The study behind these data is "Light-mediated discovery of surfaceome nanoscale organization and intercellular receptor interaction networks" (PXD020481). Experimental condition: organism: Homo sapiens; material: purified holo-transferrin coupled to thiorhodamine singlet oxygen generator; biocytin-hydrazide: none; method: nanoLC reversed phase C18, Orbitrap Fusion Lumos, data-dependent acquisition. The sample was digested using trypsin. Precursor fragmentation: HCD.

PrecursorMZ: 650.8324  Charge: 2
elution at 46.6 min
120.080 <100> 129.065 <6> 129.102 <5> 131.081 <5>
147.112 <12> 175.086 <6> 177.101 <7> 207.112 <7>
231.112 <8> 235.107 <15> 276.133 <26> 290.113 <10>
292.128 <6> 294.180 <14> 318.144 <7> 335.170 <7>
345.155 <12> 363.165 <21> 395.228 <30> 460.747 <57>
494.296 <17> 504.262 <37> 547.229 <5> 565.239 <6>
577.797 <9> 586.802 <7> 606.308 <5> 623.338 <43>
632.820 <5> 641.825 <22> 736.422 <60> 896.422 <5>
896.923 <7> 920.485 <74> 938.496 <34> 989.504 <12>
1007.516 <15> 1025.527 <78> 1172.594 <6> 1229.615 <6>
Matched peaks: 147.112 -> y1+; 294.180 -> y2+; 395.228 -> y3+; 494.296 -> y4+; 623.338 -> y5+; 736.422 -> y6+; 938.496 -> y7+; 1025.527 -> y8+; 1172.594 -> y9+; 586.802 -> y9++; 1229.615 -> y10+; 129.065 -> b2+; 276.133 -> b3+; 363.165 -> b4+; 565.239 -> b5+; 129.102 -> y1-H2O+; 606.308 -> y5-NH3+; 920.485 -> y7-H2O+; 460.747 -> y7-H2O++; 1007.516 -> y8-H2O+; 504.262 -> y8-H2O++; 577.797 -> y9-H2O++; 345.155 -> b4-H2O+; 547.229 -> b5-H2O+; 335.170 -> a4+; 641.825 -> precursor-H2O++; 207.112 -> internal FS-CO; 235.107 -> internal FS; 290.113 -> internal SW[+15.9949]; 292.128 -> internal GFS; 120.080 -> Imm-F
Best hit: AGFSW[+15.9949]IEVTFK (very likely)
Modifications: oxidation on W5
Chemical formula: C63H89N13O17
Monoisotopic mass: 1299.6499 Da
Precursor mass error: +0.2 ppm
Explained intensity: 92%
Backbone bonds with an ion: 10 of 10
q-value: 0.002
From protein: Inter-alpha-trypsin inhibitor heavy chain H4 (ITIH4, Q14624)
Protein positions: 778-788
Species: Homo sapiens
Neutral mass: 1299.650 Da
Residues the ladder does not order: none